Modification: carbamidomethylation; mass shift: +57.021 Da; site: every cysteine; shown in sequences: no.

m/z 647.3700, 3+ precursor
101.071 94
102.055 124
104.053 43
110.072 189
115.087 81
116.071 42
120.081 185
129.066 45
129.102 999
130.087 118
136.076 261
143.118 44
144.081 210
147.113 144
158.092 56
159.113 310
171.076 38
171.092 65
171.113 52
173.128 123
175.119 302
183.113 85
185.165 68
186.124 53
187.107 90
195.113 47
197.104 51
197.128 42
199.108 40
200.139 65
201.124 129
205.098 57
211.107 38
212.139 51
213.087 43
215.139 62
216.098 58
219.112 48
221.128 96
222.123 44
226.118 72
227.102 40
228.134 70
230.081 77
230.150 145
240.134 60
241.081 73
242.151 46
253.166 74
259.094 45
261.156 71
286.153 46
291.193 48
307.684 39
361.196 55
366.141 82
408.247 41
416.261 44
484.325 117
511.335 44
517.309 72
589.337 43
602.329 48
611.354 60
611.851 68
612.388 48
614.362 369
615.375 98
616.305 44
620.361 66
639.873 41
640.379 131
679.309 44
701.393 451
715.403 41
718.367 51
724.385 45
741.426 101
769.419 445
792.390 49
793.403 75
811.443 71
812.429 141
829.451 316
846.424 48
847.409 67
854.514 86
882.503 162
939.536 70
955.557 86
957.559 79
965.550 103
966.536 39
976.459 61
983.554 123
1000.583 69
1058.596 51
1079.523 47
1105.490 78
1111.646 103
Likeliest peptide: LRLQEEITKQSPTLQR [secure]
Modified residues: none | Calculated mass: 1939.0851 Da | Source protein: Ubiquitin carboxyl-terminal hydrolase 14 (USP14, P54578) | Residues: 292-307 | Taxon: Homo sapiens | Observed mass: 1939.088 Da
Assignments: imm(Q) 101.07, imm(E) 102.06, y1-NH3 158.09, y1 175.12, b2-NH3 253.17, y2-NH3 286.15, y5^2+ 307.68, y3 416.26, b4 511.34, y4 517.31, b10-H2O^2+ 611.35, b10-H2O^2+ isotope 611.85, y5 614.36, b10^2+ 620.36, b5 640.38, y6 701.39, a6 741.43, b6 769.42, y7-H2O 811.44, y7-NH3 812.43, y7 829.45, a7 854.51, b7 882.50, y8-H2O 939.54, a8 955.56, b8-H2O 965.55, b8 983.55, y9 1058.60, b9 1111.65

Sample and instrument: Organism of origin: Homo sapiens. Recorded for this sample: material: primary fibroblasts; treatment: interleukin 1-beta; extract: cytoplasmic fraction; method: Q Exactive, data-dependent, label-free. Proteolytic enzyme: trypsin. Fragmentation type: HCD.